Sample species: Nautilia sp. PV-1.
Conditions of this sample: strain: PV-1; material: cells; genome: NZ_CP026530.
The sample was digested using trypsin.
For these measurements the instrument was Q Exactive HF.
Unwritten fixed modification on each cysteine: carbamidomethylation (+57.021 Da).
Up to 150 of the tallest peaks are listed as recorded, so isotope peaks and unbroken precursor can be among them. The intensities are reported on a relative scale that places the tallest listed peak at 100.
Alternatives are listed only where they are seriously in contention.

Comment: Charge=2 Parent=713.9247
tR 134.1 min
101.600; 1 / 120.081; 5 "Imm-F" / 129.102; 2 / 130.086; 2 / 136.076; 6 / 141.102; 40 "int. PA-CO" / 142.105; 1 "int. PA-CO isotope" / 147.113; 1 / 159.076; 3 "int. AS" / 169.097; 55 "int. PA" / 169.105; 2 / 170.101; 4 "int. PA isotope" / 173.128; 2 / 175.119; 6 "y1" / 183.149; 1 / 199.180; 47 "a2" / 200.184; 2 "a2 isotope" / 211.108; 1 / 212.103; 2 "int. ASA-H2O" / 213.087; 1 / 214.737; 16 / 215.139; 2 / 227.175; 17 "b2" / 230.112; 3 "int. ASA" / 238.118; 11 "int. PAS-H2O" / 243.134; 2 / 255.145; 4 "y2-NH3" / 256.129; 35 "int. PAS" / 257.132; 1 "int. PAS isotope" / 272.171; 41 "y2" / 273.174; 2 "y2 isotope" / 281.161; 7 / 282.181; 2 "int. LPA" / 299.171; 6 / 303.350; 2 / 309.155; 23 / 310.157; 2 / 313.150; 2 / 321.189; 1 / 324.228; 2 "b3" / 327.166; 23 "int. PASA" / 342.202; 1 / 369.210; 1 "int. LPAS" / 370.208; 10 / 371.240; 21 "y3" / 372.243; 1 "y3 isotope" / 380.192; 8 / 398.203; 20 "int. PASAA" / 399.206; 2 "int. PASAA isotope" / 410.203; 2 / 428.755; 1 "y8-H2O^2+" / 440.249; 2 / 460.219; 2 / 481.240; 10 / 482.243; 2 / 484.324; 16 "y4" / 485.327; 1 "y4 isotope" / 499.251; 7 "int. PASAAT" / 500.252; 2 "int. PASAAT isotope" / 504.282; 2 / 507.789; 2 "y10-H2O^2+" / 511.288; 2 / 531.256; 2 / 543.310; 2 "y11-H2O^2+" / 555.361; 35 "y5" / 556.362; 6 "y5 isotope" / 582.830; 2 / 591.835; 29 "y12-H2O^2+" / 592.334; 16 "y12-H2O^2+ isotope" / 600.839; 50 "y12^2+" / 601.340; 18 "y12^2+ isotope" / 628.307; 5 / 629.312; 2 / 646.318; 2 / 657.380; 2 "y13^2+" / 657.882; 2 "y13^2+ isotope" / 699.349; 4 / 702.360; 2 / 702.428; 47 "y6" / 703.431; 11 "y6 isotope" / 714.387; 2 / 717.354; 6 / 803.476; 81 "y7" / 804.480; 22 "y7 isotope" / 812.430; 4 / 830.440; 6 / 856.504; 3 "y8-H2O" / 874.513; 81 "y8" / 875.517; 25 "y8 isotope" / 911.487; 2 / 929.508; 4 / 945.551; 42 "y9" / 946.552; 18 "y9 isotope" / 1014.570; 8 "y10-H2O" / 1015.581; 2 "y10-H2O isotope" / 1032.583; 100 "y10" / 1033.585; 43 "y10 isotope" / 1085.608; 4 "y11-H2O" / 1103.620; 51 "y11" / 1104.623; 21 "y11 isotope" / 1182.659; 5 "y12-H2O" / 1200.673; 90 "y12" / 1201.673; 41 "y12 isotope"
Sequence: ILPASAATFALVPR, probability 99%
Mods: none; Theoretical neutral mass: 1425.8344 Da; Precursor mass error: +0.3 ppm; Intensity explained: 88%; Cleavages seen: 13 of 13; Source protein: Uncharacterized protein (NAMH_1651, B9L6P3); Position in protein: 318-331; Precursor neutral mass: 1425.835 Da; Order not shown by the fragments: none